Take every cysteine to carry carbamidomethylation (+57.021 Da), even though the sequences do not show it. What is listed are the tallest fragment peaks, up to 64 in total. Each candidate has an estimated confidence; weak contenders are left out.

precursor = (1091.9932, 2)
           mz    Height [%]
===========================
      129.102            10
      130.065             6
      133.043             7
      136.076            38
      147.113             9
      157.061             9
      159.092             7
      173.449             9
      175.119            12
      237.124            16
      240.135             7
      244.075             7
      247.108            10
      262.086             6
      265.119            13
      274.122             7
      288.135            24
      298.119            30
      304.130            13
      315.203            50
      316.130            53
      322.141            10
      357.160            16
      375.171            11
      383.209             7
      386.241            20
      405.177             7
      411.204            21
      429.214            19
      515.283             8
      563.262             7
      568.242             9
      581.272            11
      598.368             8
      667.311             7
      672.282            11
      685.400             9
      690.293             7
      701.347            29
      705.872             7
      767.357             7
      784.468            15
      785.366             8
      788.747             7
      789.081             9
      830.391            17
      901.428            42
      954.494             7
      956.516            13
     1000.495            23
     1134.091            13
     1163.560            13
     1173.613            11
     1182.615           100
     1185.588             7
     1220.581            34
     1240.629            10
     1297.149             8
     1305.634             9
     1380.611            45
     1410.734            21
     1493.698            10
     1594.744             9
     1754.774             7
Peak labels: 147.113 y1, 315.203 y3, 386.241 y4, 515.283 y5, 701.347 y7, 830.391 y8, 901.428 y9, 1000.495 y10, 1163.560 y11, 1220.581 y12, 1380.611 y13, 1493.698 y14, 1594.744 y15, 1754.774 y16, 316.130 b2, 429.214 b3, 690.293 b5, 129.102 y1-H2O, 298.119 b2-H2O, 411.204 b3-H2O, 672.282 b5-H2O, 785.366 b6-H2O, 288.135 a2, 240.135 internal-APA, 244.075 internal-CT-H2O, 262.086 internal-CT, 274.122 internal-IC, 357.160 internal-ICT-H2O, 375.171 internal-ICT, 133.043 immonium C(cam), 136.076 immonium Y, 159.092 immonium W
What it could be:
#1 EWICTICGYVAEGEEAPAK - 0.99
PTMs: only the fixed ones
Calculated mass: 2181.9711 Da
Intensity explained: 60%
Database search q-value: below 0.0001
Precursor neutral mass: 2181.972 Da

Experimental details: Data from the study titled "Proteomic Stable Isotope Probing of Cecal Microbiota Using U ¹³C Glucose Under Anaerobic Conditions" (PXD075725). The sample: organism: mouse cecal microbiota; treatment: 100% U-13C glucose labelling; medium: deoxygenated M9 medium with 0.3 g/L sodium thioglycolate; setting: anaerobic incubation. Proteolysis: trypsin. Spectra from Orbitrap Fusion Lumos, fragmentation method HCD.